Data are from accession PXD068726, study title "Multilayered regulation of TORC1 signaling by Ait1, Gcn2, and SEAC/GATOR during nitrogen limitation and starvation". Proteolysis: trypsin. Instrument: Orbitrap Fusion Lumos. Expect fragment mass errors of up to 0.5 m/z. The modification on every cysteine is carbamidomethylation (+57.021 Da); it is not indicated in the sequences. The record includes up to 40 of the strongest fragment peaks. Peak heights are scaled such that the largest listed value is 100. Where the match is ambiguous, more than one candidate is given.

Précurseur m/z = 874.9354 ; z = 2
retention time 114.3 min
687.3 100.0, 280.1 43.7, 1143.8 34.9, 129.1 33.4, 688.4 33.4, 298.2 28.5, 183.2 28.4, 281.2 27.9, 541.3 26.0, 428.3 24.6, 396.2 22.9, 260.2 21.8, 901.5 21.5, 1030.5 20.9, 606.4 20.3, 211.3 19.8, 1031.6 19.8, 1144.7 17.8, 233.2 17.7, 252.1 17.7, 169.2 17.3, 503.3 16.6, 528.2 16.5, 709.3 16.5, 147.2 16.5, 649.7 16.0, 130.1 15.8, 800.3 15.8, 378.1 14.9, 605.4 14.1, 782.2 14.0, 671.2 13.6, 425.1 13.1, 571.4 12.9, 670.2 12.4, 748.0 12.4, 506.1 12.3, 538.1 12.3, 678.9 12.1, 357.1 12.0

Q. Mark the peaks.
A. 129.1 is y_1-H2O | 147.2 is y_1 | 211.3 is b_2-H2O | 260.2 is y_2 | 298.2 is b_3-H3PO4 | 378.1 is b_3-H2O | 396.2 is b_3 | 503.3 is y_4 | 606.4 is b_5 | 687.3 is y_6 | 688.4 is y_6 M+1 | 800.3 is y_7 | 901.5 is y_8 | 1030.5 is y_9 | 1143.8 is y_10 | 1144.7 is y_10 M+1

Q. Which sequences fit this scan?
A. NNS(ph)PILETLPSNEIK
Posterior probability: 99%
Could also be: nothing close

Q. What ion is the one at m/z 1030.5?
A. m/z 1030.5 is due to y_9, that is, the last 9 residues (ETLPSNEIK), charge 1+.

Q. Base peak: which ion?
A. m/z 687.3 is labelled y_6, which refers to the last 6 residues (PSNEIK), charge 1+.